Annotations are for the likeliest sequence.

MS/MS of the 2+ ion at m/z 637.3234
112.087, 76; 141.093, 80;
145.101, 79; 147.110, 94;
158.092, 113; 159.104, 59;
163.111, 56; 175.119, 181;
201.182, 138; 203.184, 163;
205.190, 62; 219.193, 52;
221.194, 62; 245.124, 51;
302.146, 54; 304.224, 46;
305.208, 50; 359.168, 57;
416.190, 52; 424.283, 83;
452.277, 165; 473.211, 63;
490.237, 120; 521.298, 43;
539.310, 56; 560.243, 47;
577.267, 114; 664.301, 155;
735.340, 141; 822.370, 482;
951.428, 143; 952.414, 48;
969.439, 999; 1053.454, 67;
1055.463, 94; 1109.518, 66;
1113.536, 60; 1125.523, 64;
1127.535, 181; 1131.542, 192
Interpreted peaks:
m/z 112.087: Imm-R-NH3
m/z 158.092: y1-NH3
m/z 175.119: y1
m/z 245.124: y2-NH3
m/z 302.146: y3-NH3
m/z 359.168: y4-NH3
m/z 416.190: y5-NH3
m/z 424.283: a1
m/z 452.277: b1
m/z 473.211: y6-NH3
m/z 490.237: y6
m/z 521.298: b2-H2O
m/z 539.310: b2
m/z 560.243: y7-NH3
m/z 577.267: y7
m/z 664.301: y8
m/z 735.340: y9
m/z 822.370: y10
Top hit: [iTRAQ8plex]-FSASSGGGGSR (prob. 99%)
Chemical formula: C45[13C]7H84N17[15N]O19
Theoretical neutral mass: 1272.6365 Da
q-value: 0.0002
Neutral mass: 1272.632 Da

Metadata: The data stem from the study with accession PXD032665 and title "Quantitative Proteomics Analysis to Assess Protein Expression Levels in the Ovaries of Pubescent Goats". The specimen is from Capra hircus. Experimental condition: strain: Anhui white goat; material: ovary; itraq mix: prepubertal and pubertal ovaries. The sample was digested using trypsin. Acquired on Q Exactive HF.